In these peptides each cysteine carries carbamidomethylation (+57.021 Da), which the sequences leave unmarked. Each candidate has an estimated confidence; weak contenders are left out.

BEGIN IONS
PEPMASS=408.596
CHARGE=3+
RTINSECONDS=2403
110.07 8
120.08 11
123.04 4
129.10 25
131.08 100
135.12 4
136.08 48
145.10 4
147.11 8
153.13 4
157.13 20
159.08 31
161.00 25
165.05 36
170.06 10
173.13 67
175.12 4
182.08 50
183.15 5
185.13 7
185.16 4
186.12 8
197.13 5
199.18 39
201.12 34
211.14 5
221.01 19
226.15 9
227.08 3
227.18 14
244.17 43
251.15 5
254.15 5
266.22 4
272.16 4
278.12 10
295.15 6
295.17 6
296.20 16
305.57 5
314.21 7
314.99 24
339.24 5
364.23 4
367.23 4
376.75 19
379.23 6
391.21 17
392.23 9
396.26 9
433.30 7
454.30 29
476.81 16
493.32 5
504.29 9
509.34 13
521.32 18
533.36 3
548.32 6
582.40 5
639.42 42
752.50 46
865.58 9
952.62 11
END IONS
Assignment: SAISILGKPLPK
Match confidence: 99%
Other possibilities: none found
PTMs: none
Molecular formula: C57H102N14O15
Intensity explained: 43%
Protein match: Titin (Ttn, A2ASS6)
Termini: one end was not made by the enzyme
Matched peaks: 129.10 [y1-H2O], 131.08 [a2], 147.11 [y1], 159.08 [b2], 226.15 [y2-H2O], 244.17 [y2], 254.15 [b3-H2O], 272.16 [b3], 296.20 [internal-ISI-H2O], 314.21 [internal-ISI], 339.24 [y3-H2O], 376.75 [y7(2+)], 396.26 [internal-LGKP], 433.30 [y8(2+)], 454.30 [y4], 476.81 [y9(2+)], 533.36 [y10(2+)], 582.40 [y5], 639.42 [y6], 752.50 [y7], 865.58 [y8], 952.62 [y9]

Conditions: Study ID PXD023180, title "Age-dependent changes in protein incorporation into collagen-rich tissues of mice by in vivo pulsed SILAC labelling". Organism(s): Mus musculus. Experimental condition: treatment: pulsed SILAC heavy lysine diet. The peptides result from digestion with trypsin. Fragmentation by HCD.